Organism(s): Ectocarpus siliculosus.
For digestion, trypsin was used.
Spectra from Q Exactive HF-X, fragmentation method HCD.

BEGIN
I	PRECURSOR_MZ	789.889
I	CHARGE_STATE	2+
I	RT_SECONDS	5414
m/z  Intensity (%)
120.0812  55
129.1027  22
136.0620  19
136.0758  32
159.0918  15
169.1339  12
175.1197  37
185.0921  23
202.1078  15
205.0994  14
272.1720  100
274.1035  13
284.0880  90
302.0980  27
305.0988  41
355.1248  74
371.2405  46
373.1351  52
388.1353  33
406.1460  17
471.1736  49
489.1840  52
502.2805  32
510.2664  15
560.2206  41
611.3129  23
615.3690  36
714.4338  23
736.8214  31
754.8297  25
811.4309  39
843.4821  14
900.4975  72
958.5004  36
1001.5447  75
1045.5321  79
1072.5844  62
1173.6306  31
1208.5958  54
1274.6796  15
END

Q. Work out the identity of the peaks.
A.
* 272.1720 = y2
* 1001.5447 = y9
* 900.4975 = y8
* 1072.5844 = y10
* 489.1840 = b4-H2O
* 371.2405 = y3
* 560.2206 = b5-H2O
* 305.0988 = b2
* 175.1197 = y1
* 615.3690 = y5
* 388.1353 = b3-H2O
* 502.2805 = y4
* 1173.6306 = y11
* 714.4338 = y6
* 406.1460 = b3
* 1274.6796 = y12
* 843.4821 = y7

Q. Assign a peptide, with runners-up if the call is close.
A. (+42.01)-MMTTATGEVIMVPR
How sure: 0.99
Other possibilities: none close

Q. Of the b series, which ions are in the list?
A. b2 and b3.